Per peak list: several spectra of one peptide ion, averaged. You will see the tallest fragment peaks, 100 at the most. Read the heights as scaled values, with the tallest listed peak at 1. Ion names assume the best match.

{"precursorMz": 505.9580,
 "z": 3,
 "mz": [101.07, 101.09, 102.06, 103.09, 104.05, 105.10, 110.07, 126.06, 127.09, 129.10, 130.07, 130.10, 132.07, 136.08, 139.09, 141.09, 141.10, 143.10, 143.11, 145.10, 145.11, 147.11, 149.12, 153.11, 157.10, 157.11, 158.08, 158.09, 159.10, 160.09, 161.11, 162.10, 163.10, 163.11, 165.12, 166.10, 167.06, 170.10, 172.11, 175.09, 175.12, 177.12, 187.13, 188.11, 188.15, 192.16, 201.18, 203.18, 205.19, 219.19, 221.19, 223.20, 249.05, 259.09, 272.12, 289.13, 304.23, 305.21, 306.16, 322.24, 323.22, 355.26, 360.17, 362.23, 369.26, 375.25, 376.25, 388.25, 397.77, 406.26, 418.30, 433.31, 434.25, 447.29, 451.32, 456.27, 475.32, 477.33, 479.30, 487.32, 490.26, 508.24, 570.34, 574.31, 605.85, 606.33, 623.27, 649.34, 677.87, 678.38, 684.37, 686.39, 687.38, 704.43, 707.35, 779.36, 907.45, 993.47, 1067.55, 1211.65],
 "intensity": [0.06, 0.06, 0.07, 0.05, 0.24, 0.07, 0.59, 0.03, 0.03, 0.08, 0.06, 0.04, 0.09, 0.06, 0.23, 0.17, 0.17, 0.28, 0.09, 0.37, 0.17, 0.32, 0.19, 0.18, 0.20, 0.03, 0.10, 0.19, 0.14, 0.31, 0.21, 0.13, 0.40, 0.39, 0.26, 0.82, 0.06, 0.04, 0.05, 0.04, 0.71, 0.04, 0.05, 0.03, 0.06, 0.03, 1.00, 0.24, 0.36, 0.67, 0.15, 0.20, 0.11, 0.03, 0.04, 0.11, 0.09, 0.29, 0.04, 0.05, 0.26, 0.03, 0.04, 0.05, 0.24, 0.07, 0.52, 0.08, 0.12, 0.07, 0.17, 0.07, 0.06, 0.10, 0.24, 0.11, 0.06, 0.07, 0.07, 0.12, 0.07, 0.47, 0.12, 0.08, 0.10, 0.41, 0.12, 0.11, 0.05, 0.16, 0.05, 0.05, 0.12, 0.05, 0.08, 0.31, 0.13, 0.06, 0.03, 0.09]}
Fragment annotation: Imm-M (104.05), y1-H2O (157.11), y1-NH3 (158.09), y1 (175.12), y2-NH3 (289.13), whole tag (305.21), y2 (306.16), y3-NH3 (360.17), b1++ (369.26), b2++ (397.77), y4 (508.24), b5++ (570.34), b6++ (605.85), y5 (623.27), y7 (779.36)
Best candidate: (itraq8)-K(itraq8)GVDMAMR
Confidence: 0.99
Next best: n/a
Monoisotopic mass: 1514.8523 Da
Bonds covered: 7 of 7
Residues the ladder does not order: none

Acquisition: The sample material stems from Escherichia coli. Which fragmentation method? HCD.